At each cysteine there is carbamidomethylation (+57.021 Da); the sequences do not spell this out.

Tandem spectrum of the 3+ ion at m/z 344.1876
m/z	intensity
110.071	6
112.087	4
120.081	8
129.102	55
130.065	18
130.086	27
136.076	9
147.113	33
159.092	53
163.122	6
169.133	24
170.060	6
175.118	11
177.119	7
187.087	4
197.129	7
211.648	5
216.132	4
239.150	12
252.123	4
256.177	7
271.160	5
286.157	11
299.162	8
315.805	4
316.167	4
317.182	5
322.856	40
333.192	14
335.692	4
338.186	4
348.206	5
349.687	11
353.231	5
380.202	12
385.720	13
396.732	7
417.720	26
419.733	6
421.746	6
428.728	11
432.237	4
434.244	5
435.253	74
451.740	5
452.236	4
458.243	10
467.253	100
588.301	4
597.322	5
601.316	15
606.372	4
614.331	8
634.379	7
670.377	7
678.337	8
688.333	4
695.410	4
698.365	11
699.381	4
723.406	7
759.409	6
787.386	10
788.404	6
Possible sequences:
1. PVRPM[Oxidation]TWK: confident, 99%
Modified residues: oxidation on M5
Calculated monoisotopic mass: 1029.5430 Da
Share of listed intensity explained: 70%
Bond coverage: 6 of 7
From protein: TBC1 domain family member 22A (TBC1D22A, Q8WUA7)
Position in protein: 226-233
Taxon: Homo sapiens
Observed mass: 1029.541 Da
Order not shown by the fragments: P4-M5
Peak identities: 147.113 [y1]; 333.192 [y2]; 434.244 [y3]; 678.337 [y5]; 417.720 [y6^2]; 467.253 [y7^2]; 197.129 [b2]; 353.231 [b3]; 177.119 [b3^2]; 597.322 [b5]; 299.162 [b5^2]; 698.365 [b6]; 349.687 [b6^2]; 129.102 [y1-H2O]; 130.086 [y1-NH3]; 316.167 [y2-NH3]; 614.331 [y5-CH4SO]; 385.720 [y6-CH4SO^2]; 435.253 [y7-CH4SO^2]; 458.243 [y7-H2O^2]; 169.133 [a2]; 670.377 [a6]; 322.856 [p-CH4SO^3]; 338.186 [p-H2O^3]; 256.177 [int. VR]; 112.087 [imm. R-NH3]; 159.092 [imm. W]

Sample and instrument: Sample source (organism): Homo sapiens. The protease here was trypsin. Acquired with HCD fragmentation.